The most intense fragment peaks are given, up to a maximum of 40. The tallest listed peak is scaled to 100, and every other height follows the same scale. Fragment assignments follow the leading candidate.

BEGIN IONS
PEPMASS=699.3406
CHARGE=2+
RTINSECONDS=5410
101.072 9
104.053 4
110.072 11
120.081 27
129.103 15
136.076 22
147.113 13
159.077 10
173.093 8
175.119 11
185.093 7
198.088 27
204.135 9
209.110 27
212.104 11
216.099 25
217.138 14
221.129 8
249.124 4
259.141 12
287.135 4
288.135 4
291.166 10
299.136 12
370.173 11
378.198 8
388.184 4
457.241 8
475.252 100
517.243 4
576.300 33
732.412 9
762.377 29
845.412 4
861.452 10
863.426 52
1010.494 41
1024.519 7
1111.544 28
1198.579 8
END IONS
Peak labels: 120.081: Imm-F | 129.103: y1-H2O | 147.113: y1 | 185.093: internal PS | 204.135: y2 | 221.129: internal TF-CO | 249.124: internal TF | 259.141: a3 | 287.135: b3 | 288.135: internal TW | 291.166: y3 | 370.173: b4-H2O | 378.198: y4 | 388.184: b4 | 457.241: y5-H2O | 475.252: y5 | 517.243: b5-H2O | 576.300: y6 | 762.377: y7 | 845.412: y8-H2O | 863.426: y8 | 1010.494: y9 | 1111.544: y10
Hits:
#1 (+43.01)-SGVTFTWTPSSGK (prob. 0.99)
Molecular formula: C62H92N16O21
Theoretical neutral mass: 1396.6623 Da
Error: +3.1 ppm
Matched intensity: 66%
Bond coverage: 10 of 12
Protein: Immunoglobulin heavy constant alpha 1 (IGHA1, P01876)
Neutral mass: 1396.667 Da
Stretches of unproven order: S1-V3

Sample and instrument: The analysed material came from Homo sapiens. Conditions of this sample: material: stimulated saliva; extract: LysC and trypsin digest; method: nano-LC C18 reversed phase, Q Exactive HF, top12 DDA HCD. The fragmentation method was HCD.